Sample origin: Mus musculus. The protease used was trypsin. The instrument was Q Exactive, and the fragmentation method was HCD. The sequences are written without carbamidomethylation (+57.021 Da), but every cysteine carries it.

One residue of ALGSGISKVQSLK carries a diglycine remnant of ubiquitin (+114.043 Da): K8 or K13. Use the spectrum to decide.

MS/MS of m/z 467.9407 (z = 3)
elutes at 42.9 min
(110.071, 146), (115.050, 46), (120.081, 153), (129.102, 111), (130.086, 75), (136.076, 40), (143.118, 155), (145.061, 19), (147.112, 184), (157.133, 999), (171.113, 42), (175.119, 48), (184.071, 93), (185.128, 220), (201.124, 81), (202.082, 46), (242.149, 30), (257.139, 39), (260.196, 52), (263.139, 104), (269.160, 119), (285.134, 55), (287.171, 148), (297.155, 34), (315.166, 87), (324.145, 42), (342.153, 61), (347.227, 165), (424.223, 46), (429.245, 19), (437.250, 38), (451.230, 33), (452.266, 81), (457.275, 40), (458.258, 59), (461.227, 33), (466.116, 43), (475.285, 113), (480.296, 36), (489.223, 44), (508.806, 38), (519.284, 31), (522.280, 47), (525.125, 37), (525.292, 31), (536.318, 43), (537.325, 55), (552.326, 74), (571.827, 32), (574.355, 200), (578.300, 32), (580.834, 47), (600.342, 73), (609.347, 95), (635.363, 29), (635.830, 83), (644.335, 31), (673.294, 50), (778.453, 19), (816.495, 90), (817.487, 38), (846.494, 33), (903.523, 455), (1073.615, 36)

y1 at 147.112, y3 at 347.227 and y5 at 574.355 can be explained by K8 but not by K13. It is on K8, making the peptide ALGSGISK(gg)VQSLK.

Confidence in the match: 99%
Peak identities:
y1-H2O: 129.102
y1-NH3: 130.086
internal-LG-CO: 143.118
internal-GS: 145.061
y1: 147.112
a2: 157.133
internal-LG: 171.113
internal-GSG-H2O: 184.071
b2: 185.128
internal-IS: 201.124
internal-GSG: 202.082
b3: 242.149
y2: 260.196
internal-VQS-H2O: 297.155
internal-VQS: 315.166
y3: 347.227
internal-SK(gg)V: 429.245
y7++: 452.266
y4-H2O: 457.275
y4-NH3: 458.258
y4: 475.285
y8++: 508.806
b10-H2O++: 519.284
y10-H2O++: 571.827
y5: 574.355
y10++: 580.834
y11-H2O++: 600.342
y11++: 609.347
y6: 816.495
y7: 903.523